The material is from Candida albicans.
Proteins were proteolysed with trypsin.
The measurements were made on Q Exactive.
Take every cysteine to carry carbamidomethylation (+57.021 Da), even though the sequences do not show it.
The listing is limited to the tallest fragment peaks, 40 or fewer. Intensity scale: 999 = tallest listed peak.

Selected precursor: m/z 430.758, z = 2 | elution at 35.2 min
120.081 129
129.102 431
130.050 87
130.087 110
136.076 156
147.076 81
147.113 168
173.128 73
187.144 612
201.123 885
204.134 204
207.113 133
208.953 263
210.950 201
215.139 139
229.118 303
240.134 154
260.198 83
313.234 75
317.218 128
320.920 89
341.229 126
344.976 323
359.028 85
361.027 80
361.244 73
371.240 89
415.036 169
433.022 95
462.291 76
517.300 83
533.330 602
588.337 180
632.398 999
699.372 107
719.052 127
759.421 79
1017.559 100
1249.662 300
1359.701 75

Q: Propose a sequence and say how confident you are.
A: DLVATTLK [confident]

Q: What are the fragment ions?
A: {"147.113": "y1", "260.198": "y2", "361.244": "y3", "462.291": "y4", "533.330": "y5", "632.398": "y6", "229.118": "b2", "129.102": "y1-H2O", "130.087": "y1-NH3", "201.123": "a2"}

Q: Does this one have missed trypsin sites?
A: No missed sites.

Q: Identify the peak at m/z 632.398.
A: What appears at m/z 632.398 is y6, namely the last 6 residues (VATTLK), charge 1+.

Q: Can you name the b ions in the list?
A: b2.

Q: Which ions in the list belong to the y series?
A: y1, y2, y3, y4, y5 and y6.